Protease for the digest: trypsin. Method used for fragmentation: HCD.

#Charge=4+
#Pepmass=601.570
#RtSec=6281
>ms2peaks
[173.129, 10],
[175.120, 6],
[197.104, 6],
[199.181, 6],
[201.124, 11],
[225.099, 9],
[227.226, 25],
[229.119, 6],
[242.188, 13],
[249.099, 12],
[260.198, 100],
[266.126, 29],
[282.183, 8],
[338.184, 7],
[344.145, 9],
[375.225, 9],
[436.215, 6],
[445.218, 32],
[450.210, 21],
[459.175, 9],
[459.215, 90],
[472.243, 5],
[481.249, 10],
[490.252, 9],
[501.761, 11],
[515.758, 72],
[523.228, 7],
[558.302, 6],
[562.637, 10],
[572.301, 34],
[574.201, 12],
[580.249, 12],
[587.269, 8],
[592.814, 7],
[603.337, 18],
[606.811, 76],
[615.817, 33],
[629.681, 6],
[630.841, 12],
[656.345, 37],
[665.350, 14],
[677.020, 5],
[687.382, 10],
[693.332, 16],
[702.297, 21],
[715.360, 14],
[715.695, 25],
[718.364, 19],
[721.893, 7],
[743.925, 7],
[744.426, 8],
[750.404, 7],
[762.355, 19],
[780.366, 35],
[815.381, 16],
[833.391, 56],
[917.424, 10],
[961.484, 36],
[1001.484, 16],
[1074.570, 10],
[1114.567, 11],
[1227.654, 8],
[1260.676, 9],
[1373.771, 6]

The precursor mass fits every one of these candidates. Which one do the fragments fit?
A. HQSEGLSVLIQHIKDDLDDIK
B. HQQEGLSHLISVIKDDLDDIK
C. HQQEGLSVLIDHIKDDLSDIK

HQQEGLSHLISVIKDDLDDIK, option B. For the b and y ions, the match counts are 15 for A, 28 for B and 9 for C.

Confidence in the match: 99%
Peaks accounted for: 260.198 y(2), 459.215 b(8)(2+), 606.811 b(11)-H2O(2+), 515.758 b(9)(2+), 833.391 y(7), 656.345 b(12)-H2O(2+), 961.484 y(8), 780.366 b(7), 572.301 b(10)(2+), 615.817 b(11)(2+), 266.126 b(2), 715.695 b(19)(3+) isotope, 450.210 b(8)-H2O(2+), 718.364 y(6), 762.355 b(7)-H2O, 603.337 y(5), 693.332 b(6), 815.381 y(7)-H2O, 715.360 b(19)(3+), 665.350 b(12)(2+), 242.188 y(2)-H2O, 249.099 b(2)-NH3, 580.249 b(5), 630.841 y(11)(2+), 201.124 internal-LS, 481.249 y(8)(2+), 687.382 y(12)(2+), 917.424 b(8), 562.637 b(15)(3+), 1074.570 y(9), 173.129 internal-LS-CO, 225.099 internal-SH, 344.145 internal-DDL, 490.252 y(4), 459.175 internal-DDLD, 1260.676 y(11), 375.225 y(3), 744.426 y(13)(2+) isotope, 721.893 b(13)(2+), 523.228 b(4), 338.184 internal-LSH, 743.925 y(13)(2+), 197.104 internal-SH-CO, 229.119 internal-DL, 677.020 b(18)(3+), 472.243 y(4)-H2O